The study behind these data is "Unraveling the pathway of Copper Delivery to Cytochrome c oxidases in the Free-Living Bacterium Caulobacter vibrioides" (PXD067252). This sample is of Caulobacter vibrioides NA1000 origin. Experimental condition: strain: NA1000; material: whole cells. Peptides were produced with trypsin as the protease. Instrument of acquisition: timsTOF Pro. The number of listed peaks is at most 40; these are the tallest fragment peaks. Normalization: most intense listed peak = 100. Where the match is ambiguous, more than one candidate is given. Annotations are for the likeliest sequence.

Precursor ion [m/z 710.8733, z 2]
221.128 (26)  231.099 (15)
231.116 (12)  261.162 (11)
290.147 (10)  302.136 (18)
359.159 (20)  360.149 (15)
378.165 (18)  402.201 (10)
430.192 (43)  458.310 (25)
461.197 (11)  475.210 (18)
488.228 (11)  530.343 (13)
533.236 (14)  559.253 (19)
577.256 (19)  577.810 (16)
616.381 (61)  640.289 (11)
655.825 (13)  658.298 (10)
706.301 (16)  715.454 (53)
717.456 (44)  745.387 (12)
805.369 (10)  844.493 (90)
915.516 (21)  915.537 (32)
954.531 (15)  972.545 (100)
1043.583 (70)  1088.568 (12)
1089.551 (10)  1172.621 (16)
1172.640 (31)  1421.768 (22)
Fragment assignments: 972.545 (y(10)), 844.493 (y(8)), 1043.583 (y(11)), 616.381 (y(6)), 715.454 (y(7)), 221.128 (a(2)), 458.310 (y(4)), 915.516 (y(9)), 577.256 (b(6)), 559.253 (b(6)-H2O), 378.165 (b(3)), 302.136 (TQ(deam)A internal), 706.301 (b(7)), 1172.621 (y(12)), 577.810 (y(12)-H2O++), 954.531 (y(10)-H2O), 360.149 (b(3)-H2O), 231.099 (TQ(deam) internal), 231.116 (b(2)-H2O), 805.369 (b(8))
Match: FTQ(deam)AGAEVSALLGR
Match confidence: 0.99
PTMs: deamidation on Q3; Calculated monoisotopic mass: 1419.7358 Da; Matched intensity: 64%; Bond coverage: 8 of 13; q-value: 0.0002; From protein: ATP synthase subunit beta (atpD, Q9A2V9); Precursor neutral mass: 1419.732 Da